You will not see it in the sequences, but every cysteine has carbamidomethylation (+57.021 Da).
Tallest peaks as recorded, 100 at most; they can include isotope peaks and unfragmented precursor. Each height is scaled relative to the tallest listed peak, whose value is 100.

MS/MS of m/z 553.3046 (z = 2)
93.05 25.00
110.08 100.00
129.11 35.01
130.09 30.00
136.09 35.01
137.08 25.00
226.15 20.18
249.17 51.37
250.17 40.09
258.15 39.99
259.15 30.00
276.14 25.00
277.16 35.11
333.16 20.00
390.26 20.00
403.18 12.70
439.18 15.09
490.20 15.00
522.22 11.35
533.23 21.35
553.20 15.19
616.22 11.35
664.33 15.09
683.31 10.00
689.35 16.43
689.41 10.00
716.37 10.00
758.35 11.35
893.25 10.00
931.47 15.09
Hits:
1. EFVNLLGGEK (0.99)
Molecular formula: C50H80N12O16 | Monoisotopic mass: 1104.5815 Da | Bond coverage: 5 of 9 | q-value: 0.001 | Measured neutral mass: 1104.595 Da | Residues whose order the peaks leave open: E1-F2, V3-N4, E9-K10
Fragment matches: 276.14 (y2 +EK), 333.16 (y3 +G), 390.26 (y4 +G), 616.22 (y6 +LL), 277.16 (b2 +EF), 490.20 (b4 +VN), 716.37 (b6 +LL), 129.11 (y1-H2O), 258.15 (y2-H2O), 249.17 (a2), 931.47 (a9)

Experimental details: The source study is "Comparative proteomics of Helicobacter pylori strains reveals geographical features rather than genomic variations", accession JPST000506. Sample details: organism: Helicobacter pylori. Cleaved with trypsin. The fragment scans are low resolution (about ±0.5 m/z).